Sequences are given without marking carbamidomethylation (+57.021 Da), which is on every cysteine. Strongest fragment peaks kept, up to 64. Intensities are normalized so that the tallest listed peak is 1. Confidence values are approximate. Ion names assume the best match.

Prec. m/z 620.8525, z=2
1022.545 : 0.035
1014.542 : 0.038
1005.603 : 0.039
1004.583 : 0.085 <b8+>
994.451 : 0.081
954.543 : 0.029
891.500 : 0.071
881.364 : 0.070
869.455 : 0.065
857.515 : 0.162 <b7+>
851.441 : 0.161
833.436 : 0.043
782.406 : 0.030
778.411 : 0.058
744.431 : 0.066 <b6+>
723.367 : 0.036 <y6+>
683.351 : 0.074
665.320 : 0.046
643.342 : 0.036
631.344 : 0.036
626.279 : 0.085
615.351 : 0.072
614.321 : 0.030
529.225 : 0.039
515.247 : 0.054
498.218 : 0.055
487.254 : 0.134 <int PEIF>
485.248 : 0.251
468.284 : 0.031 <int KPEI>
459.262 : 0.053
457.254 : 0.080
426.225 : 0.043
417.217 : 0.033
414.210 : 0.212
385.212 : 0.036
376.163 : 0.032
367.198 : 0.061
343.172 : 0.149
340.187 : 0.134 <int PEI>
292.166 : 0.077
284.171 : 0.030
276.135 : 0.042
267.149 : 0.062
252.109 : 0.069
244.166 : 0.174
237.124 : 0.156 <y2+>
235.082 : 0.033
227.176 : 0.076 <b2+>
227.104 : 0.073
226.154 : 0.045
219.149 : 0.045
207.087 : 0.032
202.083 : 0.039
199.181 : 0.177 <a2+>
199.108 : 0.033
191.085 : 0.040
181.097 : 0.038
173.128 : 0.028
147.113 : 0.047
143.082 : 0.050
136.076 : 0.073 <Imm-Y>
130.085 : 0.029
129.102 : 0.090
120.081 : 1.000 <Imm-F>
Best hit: LIYKPEIFFA, probability 70%
Observed mass: 1239.690 Da

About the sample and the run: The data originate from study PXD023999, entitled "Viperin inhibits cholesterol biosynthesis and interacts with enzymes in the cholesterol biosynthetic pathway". The biological source of the sample is Homo sapiens. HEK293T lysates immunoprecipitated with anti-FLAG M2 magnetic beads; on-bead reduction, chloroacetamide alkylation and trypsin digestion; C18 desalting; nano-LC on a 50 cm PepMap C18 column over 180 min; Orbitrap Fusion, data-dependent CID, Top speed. Experimental condition: strain: HEK293T; material: cells; genotype: 3x-FLAG-viperin overexpression; treatment: anti-FLAG pull-down; extract: anti-FLAG immunoprecipitation. enzyme=trypsin. Mass spectrometer Orbitrap Fusion, fragmentation HCD.